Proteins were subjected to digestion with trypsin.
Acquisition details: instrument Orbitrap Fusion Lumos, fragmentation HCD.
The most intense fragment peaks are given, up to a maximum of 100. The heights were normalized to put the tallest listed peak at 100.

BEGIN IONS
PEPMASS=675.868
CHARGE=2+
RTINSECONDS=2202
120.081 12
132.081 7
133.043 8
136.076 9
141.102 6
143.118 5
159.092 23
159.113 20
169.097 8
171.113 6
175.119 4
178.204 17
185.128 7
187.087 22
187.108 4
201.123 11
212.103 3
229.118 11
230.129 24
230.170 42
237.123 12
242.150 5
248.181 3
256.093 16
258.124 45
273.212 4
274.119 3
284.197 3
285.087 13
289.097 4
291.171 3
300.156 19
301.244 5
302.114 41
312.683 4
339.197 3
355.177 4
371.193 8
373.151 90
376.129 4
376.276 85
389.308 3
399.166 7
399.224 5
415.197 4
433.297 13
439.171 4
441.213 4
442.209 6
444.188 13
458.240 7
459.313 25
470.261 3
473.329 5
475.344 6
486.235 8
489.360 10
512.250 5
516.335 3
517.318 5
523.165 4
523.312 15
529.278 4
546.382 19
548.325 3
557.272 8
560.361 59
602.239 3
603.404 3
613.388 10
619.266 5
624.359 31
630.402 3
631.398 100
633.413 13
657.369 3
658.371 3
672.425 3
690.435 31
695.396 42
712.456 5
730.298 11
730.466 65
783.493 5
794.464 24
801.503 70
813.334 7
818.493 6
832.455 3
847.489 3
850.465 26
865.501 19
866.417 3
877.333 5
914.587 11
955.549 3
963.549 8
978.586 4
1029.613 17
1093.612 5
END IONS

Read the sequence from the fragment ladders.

The precursor ion (m/z 675.868, charge 2+) has a neutral mass of 1349.721 Da.

With water plus a proton (19.018) as the starting point, the y ladder from the C-terminus reads:
y1 376.276: +357.258 = K(+229.16)
y2 523.312: +147.036 = M(+15.99)
y3 624.359: +101.047 = T
y4 695.396: +71.037 = A
y5 794.464: +99.068 = V
y6 865.501: +71.037 = A
y7 978.586: +113.085 = L/I
y8 1093.612: +115.026 = D
Last y ion to whole peptide (MH+): 257.12 = possibly A + W, or E + Q

b-ion series, N-terminus onward, starting at 1.007 (a proton):
b2 258.124: +257.117 = possibly A + W, or E + Q
b3 373.151: +115.027 = D
b4 486.235: +113.084 = L/I
b5 557.272: +71.037 = A

These singly charged ions give only part of the sequence: [257.117 Da]DLAVATM(+15.99)K(+229.16). Read L as L or I.

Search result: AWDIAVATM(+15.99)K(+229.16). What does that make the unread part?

257.117 Da is AW, whose residues add up to 257.116.
The whole peptide comes to 1349.722 Da, against 1349.721 measured.

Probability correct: 0.99
Marked peaks: 376.28 -> y(1), 523.31 -> y(2), 624.36 -> y(3), 695.40 -> y(4), 794.46 -> y(5), 865.50 -> y(6), 978.59 -> y(7), 1093.61 -> y(8), 258.12 -> b(2), 373.15 -> b(3), 486.24 -> b(4), 557.27 -> b(5), 459.31 -> y(2)-CH4SO, 560.36 -> y(3)-CH4SO, 631.40 -> y(4)-CH4SO, 730.47 -> y(5)-CH4SO, 801.50 -> y(6)-CH4SO, 847.49 -> y(6)-H2O, 914.59 -> y(7)-CH4SO, 1029.61 -> y(8)-CH4SO, 230.13 -> a(2), 458.24 -> a(4), 529.28 -> a(5), 242.15 -> internal AVA, 284.20 -> internal IAV, 300.16 -> internal DIA, 399.22 -> internal DIAV, 415.20 -> internal WDI, 159.09 -> imm. W, 230.17 -> whole tag